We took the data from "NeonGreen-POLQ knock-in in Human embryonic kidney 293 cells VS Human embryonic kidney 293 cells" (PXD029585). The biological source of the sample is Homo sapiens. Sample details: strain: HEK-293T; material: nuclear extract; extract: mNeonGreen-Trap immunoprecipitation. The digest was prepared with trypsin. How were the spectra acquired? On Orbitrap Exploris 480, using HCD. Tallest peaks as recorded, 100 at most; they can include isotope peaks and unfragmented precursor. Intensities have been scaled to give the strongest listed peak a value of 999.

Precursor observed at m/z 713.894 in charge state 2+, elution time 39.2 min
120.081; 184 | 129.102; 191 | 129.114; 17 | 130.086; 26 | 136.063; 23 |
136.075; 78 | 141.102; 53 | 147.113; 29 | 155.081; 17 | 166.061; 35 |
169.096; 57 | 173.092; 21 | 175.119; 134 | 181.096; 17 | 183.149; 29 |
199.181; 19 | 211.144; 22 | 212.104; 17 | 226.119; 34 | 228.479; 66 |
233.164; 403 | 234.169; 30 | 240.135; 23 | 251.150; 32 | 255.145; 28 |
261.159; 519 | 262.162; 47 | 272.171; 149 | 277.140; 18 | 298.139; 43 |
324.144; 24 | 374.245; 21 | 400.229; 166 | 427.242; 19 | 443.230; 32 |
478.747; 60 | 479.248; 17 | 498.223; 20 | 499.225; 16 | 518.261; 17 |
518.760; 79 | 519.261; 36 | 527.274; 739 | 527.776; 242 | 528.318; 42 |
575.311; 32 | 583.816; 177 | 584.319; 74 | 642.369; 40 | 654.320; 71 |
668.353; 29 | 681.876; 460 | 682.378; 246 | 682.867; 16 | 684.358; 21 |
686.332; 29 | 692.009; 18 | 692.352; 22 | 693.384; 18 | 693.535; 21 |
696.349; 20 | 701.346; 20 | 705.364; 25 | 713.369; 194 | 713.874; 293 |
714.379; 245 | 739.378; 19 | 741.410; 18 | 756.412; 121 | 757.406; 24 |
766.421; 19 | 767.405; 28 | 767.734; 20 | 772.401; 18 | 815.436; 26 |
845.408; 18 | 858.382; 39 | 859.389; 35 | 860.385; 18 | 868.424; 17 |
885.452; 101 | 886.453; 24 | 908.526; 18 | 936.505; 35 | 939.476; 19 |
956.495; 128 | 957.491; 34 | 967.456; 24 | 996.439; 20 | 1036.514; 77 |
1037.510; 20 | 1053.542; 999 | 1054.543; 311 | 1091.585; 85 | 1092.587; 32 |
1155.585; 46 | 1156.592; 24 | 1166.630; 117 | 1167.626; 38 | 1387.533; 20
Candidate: FLLPAENNKPQR, probability 98%
Modified residues: none
Chemical formula: C64H103N19O18
Protein: Mitochondrial mRNA pseudouridine synthase RPUSD3 (RPUSD3, Q6P087)
Residues: 276-287
Species: Homo sapiens
Precursor neutral mass: 1425.773 Da
Fragment matches:
mz,ion
1053.542,y9
527.274,y9^2
261.159,b2
233.164,a2
1054.543,y9 M+1
527.776,y9^2 M+1
120.081,immonium F
583.816,y10^2
400.229,y3
175.119,y1
956.495,y8
756.412,y6
1166.630,y10
885.452,y7
518.760,y9-NH3^2
1036.514,y9-NH3
584.319,y10^2 M+1
654.320,int(PAENNK)
478.747,y8^2
169.096,int(PA)
141.102,int(PA-CO)
262.162,b2 M+1
298.139,int(PAE)
528.318,y4
642.369,y5
1167.626,y10 M+1
519.261,y9-NH3^2 M+1
957.491,y8 M+1
226.119,int(PQ)
575.311,y10-NH3^2
443.230,y7^2
234.169,a2 M+1
183.149,int(LP-CO)
767.405,b7-H2O
886.453,y7 M+1
211.144,int(LP)
374.245,b3
1037.510,y9-NH3 M+1
739.378,y6-NH3
129.114,immonium R
479.248,y8^2 M+1
868.424,y7-NH3